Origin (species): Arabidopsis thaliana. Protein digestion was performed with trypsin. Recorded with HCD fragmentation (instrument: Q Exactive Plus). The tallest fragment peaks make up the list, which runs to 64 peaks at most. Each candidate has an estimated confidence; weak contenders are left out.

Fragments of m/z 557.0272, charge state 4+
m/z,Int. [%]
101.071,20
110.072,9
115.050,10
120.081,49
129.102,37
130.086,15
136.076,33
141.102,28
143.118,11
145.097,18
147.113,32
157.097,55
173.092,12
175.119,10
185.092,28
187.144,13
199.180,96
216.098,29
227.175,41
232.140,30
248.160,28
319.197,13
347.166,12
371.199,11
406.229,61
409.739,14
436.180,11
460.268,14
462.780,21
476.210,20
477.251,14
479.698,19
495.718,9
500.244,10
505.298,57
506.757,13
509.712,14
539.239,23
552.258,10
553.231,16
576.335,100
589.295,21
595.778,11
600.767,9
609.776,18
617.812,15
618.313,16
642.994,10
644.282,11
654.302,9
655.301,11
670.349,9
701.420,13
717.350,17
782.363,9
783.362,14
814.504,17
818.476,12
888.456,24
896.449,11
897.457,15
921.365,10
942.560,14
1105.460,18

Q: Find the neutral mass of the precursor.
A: Applying (m/z − 1.00728) × 4 yields 2224.080 Da.

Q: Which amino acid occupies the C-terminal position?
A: Residue: lysine (K).

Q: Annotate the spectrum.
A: y6 at 576.335; y4 at 406.229; y5 at 505.298; a2 at 157.097; imm(F) at 120.081; y1-18 at 129.102; imm(Y) at 136.076; y1 at 147.113; b2 at 185.092; y2 at 248.160; y1-17 at 130.086; y7^2+ at 409.739; y8^2+ at 460.268; y3 at 319.197; y7 at 818.476; imm(H) at 110.072

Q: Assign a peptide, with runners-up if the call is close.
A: SPYEEHTDFLSTK[GG]AVSATK [fairly high, 90%]

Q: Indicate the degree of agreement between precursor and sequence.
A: From the calculated m/z, 557.0235, an error of +6.7 ppm follows.

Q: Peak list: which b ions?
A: b2.

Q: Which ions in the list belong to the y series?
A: y1, y2, y3, y4, y5, y6, y7 and y8.